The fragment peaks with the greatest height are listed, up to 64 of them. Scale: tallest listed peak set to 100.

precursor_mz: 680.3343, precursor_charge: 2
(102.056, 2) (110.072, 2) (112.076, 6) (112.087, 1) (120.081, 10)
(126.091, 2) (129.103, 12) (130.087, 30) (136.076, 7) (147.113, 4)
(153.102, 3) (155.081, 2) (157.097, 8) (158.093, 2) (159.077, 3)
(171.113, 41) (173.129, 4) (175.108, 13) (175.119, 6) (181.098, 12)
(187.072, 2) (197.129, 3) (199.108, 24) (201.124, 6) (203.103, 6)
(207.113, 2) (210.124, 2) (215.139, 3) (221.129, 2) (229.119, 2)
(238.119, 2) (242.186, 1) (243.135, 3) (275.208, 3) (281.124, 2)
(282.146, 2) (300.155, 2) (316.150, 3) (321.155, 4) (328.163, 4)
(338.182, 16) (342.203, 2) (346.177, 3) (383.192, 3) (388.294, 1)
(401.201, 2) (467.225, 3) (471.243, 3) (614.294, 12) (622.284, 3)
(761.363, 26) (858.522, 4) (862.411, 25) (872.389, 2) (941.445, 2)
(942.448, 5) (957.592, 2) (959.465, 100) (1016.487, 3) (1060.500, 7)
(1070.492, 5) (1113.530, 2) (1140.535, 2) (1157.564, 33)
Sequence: TTPTPTFFEYR
Confidence: secure, 99%
Modifications: none
Calculated monoisotopic mass: 1358.6507 Da
Share of listed intensity explained: 71%
Bond coverage: 9 of 10
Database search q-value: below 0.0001
Precursor neutral mass: 1358.654 Da
Order not fixed by the main ion series: none
Fragment annotation: 959.465: y7, 171.113: internal-TP-CO, 1157.564: y9, 761.363: y5, 862.411: y6, 199.108: internal-TP, 338.182: y2, 175.108: a2, 181.098: internal-TP-H2O, 614.294: y4, 120.081: immonium F, 136.076: immonium Y, 203.103: b2, 175.119: y1, 321.155: y2-NH3, 346.177: internal-PTF, 622.284: internal-PTFFE, 383.192: b4-H2O, 467.225: y3, 1140.535: y9-NH3, 941.445: y7-H2O, 401.201: b4, 282.146: b3-H2O, 102.056: immonium E, 300.155: b3, 158.093: y1-NH3, 112.087: immonium R-NH3

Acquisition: Experimental condition: material: cell pellet. Proteolytic enzyme: trypsin. The spectra were recorded on Q Exactive.